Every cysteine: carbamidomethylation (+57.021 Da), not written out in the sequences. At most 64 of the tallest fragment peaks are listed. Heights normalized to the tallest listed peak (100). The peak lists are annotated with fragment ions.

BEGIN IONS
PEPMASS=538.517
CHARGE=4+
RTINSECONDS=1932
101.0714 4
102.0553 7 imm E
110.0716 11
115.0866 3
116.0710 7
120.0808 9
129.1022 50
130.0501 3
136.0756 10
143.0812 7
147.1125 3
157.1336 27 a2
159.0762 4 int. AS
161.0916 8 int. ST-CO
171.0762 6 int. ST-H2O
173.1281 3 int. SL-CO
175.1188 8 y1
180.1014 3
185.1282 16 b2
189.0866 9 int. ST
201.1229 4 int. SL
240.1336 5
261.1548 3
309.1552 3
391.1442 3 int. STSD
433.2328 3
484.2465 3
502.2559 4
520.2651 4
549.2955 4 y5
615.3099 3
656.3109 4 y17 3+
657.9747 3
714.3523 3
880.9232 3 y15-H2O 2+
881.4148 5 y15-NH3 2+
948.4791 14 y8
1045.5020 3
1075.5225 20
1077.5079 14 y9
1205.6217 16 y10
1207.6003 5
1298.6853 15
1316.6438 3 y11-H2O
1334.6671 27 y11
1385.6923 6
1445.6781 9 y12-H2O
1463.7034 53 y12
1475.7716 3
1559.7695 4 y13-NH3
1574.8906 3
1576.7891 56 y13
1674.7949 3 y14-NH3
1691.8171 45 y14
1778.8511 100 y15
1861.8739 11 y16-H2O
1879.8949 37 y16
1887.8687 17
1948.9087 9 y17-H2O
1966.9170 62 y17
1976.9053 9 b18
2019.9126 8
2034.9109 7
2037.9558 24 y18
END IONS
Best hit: LASTSDIEEKENRESSSLR (prob. 99%)
Modified residues: none | Monoisotopic mass: 2150.0451 Da | Explained intensity: 73% | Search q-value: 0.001

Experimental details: The sample was obtained from Mus musculus. The peptides were analyzed without enzymatic digestion. The peptides were measured on Q Exactive.